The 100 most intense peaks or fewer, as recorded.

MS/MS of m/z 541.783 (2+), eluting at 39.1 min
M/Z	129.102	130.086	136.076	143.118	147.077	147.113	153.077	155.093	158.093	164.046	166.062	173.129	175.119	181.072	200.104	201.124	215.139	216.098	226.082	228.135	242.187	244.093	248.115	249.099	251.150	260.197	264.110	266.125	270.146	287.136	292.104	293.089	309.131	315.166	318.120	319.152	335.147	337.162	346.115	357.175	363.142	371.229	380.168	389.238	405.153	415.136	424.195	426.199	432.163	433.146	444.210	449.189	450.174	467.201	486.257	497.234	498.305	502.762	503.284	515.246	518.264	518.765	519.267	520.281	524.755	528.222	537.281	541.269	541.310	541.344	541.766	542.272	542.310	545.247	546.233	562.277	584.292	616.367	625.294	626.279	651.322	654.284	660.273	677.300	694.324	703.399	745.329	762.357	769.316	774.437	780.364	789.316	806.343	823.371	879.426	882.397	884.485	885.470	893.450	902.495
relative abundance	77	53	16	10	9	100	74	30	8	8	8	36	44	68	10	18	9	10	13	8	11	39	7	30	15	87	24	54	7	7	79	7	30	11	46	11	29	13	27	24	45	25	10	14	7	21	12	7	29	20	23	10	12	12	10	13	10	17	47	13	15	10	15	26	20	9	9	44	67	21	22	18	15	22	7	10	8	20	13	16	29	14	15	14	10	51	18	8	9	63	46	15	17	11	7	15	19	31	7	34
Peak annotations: y1 +K at 147.113 | y2 +L at 260.197 | y3 +E at 389.238 | y4 +N at 503.284 | y5 +I at 616.367 | y6 +S at 703.399 | y7 +A at 774.437 | y8 +Q at 902.495 | b1 +[Carbamyl]-H at 181.072 | b2 +Q at 309.131 | b3 +A at 380.168 | b4 +S at 467.201 | b6 +IN at 694.324 | b7 +E at 823.371 | y1-H2O at 129.102 | y1-NH3 at 130.086 | y2-H2O at 242.187 | y3-H2O at 371.229 | y4-NH3 at 486.257 | y8-H2O at 884.485 | y8-NH3 at 885.470 | b2-NH3 at 292.104 | b3-NH3 at 363.142 | b4-H2O at 449.189 | b4-NH3 at 450.174 | b5-H2O at 562.277 | b6-NH3 at 677.300 | b7-NH3 at 806.343 | a1 at 153.077 | int(SI-CO) at 173.129 | int(QA) at 200.104 | int(SI) at 201.124 | int(NE-CO) at 216.098 | int(NE-H2O) at 226.082 | int(IN) at 228.135 | int(NE) at 244.093 | int(QAS) at 287.136 | int(SIN) at 315.166 | int(INE) at 357.175 | int(SINE) at 444.210
Interpretation: [Carbamyl]-HQASINELK - near certain
Modifications: carbamylation on the N-terminus
Elemental formula: C45H75N15O16
Share of listed intensity explained: 53%
Bond coverage: 8 of 8
Organism: Homo sapiens
Precursor neutral mass: 1081.551 Da
Order taken from the database: none

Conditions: In terms of species, the sample is from Homo sapiens. The digesting enzyme was trypsin. Which fragmentation method? HCD.